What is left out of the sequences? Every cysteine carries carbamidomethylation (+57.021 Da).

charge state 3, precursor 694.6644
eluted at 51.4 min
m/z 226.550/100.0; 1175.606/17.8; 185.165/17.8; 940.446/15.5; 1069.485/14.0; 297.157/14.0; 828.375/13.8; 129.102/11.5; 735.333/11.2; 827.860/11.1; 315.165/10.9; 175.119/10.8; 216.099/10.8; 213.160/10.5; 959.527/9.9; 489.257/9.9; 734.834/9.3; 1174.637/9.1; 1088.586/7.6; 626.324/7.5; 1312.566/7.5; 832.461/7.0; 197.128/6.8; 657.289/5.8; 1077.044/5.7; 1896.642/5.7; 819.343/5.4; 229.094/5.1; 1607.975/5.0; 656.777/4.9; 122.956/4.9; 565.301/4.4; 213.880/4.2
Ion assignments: 175.119 [y1], 297.157 [b3-H2O], 315.165 [b3], 489.257 [y4], 626.324 [y5], 656.777 [y11^2], 734.834 [y13^2], 735.333 [y13^2 isotope], 819.343 [y14-NH3^2], 827.860 [y14^2], 940.446 [y8], 1069.485 [y9], 1312.566 [y11]
Potential peptides:
* VSQIWGVNEEGEQHGAWR (99%)
Modified residues: none
Elemental formula: C91H132N28O29
Calculated monoisotopic mass: 2080.9715 Da
Precursor error: -0.1 ppm
Bond coverage: 9 of 17
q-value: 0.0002
Observed mass: 2080.971 Da
Order not shown by the fragments: V1-Q3, G6-V7, N8-E9, G11-Q13, G15-W17

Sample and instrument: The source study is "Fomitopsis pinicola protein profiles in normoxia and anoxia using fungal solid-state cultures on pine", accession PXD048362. Species of origin: Fomitopsis pinicola. Digestion: trypsin. Analysis was carried out on Orbitrap Exploris 480.